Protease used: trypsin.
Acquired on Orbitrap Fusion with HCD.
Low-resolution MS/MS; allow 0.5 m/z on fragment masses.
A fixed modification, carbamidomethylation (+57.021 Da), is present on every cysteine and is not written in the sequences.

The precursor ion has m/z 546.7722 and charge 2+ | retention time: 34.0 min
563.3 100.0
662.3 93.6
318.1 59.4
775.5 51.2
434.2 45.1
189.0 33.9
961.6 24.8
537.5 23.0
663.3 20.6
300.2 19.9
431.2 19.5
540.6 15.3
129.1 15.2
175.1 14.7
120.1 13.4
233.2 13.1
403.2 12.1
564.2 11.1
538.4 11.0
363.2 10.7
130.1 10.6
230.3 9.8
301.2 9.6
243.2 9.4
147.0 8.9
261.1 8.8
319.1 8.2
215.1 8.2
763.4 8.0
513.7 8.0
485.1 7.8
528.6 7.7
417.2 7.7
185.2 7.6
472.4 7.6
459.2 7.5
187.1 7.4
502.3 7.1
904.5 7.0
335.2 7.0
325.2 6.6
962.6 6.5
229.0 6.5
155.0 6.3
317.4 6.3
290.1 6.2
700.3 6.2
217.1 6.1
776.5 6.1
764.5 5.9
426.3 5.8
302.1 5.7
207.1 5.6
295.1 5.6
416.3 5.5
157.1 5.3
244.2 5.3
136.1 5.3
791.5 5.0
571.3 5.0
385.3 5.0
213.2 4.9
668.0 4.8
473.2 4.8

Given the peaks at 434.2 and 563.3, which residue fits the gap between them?
A residue mass of 129.0, that of glutamate (E), matches the observed gap of 129.1.

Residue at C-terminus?
Arginine, i.e. R.

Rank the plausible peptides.
MGELVEASTR
Estimated confidence: almost certain, 99%
Alternative assignments: -

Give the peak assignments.
- y1, 175.1
- y3, 363.2
- y4, 434.2
- y5, 563.3
- y6, 662.3
- y7, 775.5
- y8, 904.5
- y9, 961.6
- b2, 189.0
- b3, 318.1
- b4, 431.2
- y1-18, 157.1
- y4-18, 416.3
- y4-17, 417.2
- b3-18, 300.2
- a3, 290.1
- a4, 403.2
- a5, 502.3
- y5 isotope, 564.2
- y6 isotope, 663.3
- y7 isotope, 776.5
- y9 isotope, 962.6

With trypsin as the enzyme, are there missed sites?
None.

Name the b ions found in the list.
b2, b3 and b4.